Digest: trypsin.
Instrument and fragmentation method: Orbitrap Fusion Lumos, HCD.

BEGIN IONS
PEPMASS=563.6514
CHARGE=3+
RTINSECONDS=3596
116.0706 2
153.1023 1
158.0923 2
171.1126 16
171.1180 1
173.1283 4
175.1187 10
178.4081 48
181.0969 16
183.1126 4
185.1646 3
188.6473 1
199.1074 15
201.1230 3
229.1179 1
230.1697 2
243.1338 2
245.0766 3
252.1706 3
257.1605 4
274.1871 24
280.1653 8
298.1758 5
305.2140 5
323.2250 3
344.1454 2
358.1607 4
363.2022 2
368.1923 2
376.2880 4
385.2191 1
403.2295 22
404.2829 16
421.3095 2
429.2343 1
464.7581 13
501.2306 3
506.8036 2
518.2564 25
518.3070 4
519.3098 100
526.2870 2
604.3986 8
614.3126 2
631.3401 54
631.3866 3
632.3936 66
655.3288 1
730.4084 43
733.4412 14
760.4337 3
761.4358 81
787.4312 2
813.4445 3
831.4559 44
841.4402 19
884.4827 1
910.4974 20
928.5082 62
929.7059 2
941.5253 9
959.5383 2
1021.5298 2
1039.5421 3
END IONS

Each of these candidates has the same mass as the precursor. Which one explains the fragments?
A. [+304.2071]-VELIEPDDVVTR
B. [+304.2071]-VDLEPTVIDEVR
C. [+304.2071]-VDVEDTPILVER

B ([+304.2071]-VDLEPTVIDEVR).

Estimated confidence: 99%
Peak labels: 158.09 = y1-NH3; 171.11 = internal-PT-CO; 173.13 = internal-TV-CO; 175.12 = y1; 181.10 = internal-PT-H2O; 183.11 = internal-TV-H2O; 199.11 = internal-PT; 201.12 = internal-TV; 229.12 = internal-DL; 243.13 = internal-LE; 245.08 = internal-DE; 257.16 = y2-NH3; 274.19 = y2; 280.17 = internal-PTV-H2O; 298.18 = internal-PTV; 305.21 = intact tag; 344.15 = internal-DEV; 358.16 = internal-DLE; 376.29 = a1; 385.22 = y3-H2O; 403.23 = y3; 404.28 = b1; 429.23 = internal-TVID; 464.76 = y8^2+; 501.23 = y4-NH3; 518.26 = y4; 519.31 = b2; 526.29 = internal-PTVID; 604.40 = a3; 614.31 = y5-NH3; 631.34 = y5; 632.39 = b3; 655.33 = internal-PTVIDE; 730.41 = y6; 733.44 = a4; 761.44 = b4; 813.44 = y7-H2O; 831.46 = y7; 910.50 = y8-H2O; 928.51 = y8; 941.53 = b6-H2O; 959.54 = b6; 1039.54 = y9-H2O